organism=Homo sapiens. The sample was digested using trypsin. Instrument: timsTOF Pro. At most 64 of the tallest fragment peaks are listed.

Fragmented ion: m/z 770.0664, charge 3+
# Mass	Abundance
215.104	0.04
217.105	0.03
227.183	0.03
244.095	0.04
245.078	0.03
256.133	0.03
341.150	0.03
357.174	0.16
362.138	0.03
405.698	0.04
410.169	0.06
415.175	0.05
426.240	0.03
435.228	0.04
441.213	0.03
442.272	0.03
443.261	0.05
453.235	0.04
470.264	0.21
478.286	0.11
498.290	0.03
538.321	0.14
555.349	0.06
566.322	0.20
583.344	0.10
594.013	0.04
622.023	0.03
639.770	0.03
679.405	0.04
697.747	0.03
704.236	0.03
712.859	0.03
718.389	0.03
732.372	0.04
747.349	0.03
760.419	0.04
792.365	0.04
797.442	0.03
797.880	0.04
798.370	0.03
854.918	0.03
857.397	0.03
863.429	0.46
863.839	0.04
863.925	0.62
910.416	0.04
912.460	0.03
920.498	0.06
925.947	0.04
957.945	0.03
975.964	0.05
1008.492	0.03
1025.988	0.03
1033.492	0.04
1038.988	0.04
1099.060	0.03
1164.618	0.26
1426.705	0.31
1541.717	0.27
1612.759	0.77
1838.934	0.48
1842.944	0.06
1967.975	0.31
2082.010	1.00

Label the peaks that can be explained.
[(478.29, "y3 +RFR"), (1164.62, "y9"), (1426.71, "y11 +FD"), (1541.72, "y12 +D"), (1612.76, "y13 +A"), (863.43, "y14^2+ +I"), (1838.93, "y15 +I"), (1967.98, "y16 +E"), (2082.01, "y17 +N"), (732.37, "y18^3+ +L"), (470.26, "b4"), (583.34, "b5 +I"), (792.37, "y6-17"), (797.88, "y13-18^2+"), (798.37, "y13-17^2+"), (854.92, "y14-17^2+"), (975.96, "y16-17^2+"), (453.24, "b4-17"), (566.32, "b5-17"), (679.41, "b6-17"), (555.35, "a5"), (244.10, "internal NE"), (245.08, "internal DE"), (863.93, "y14^2+ isotope")]

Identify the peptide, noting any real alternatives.
LLNEIIADFDEIISEDRFR [high, 99%]